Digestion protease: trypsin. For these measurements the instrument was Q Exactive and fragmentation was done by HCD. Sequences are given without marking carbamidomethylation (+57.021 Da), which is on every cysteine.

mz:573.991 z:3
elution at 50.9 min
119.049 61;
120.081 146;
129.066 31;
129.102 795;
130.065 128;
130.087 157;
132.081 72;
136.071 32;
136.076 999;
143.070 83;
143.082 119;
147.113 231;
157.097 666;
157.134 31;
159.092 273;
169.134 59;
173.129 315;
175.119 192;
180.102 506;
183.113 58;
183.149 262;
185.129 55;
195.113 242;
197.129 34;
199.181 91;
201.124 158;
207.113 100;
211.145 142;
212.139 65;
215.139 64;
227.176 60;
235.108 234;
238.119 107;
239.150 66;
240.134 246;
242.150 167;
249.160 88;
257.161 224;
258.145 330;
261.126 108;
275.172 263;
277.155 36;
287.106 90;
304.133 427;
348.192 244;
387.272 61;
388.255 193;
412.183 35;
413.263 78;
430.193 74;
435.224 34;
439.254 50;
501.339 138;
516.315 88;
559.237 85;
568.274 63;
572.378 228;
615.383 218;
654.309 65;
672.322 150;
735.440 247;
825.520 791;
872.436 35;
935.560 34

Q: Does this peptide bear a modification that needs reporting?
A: Yes. Modification list: deamidation on N1.

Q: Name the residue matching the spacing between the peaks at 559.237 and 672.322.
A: That is a gap of 113.085, so it matches leucine or isoleucine (L/I) (residue mass 113.084).

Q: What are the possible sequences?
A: N[+0.9840]GKEELLSLYALIQK
Confidence in the match: 0.98
Other candidates: -

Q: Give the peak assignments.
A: 129.102 [y1-H2O]; 130.087 [y1-NH3]; 136.076 [imm Y]; 147.113 [y1]; 257.161 [y2-H2O]; 258.145 [y2-NH3]; 275.172 [y2]; 348.192 [LYA internal]; 388.255 [y3]; 412.183 [b4-H2O]; 430.193 [b4]; 435.224 [SLYA internal]; 501.339 [y4]; 516.315 [y9-NH3(2+)]; 559.237 [b5]; 572.378 [y5]; 654.309 [b6-H2O]; 672.322 [b6]; 735.440 [y6]; 872.436 [b8]; 935.560 [y8]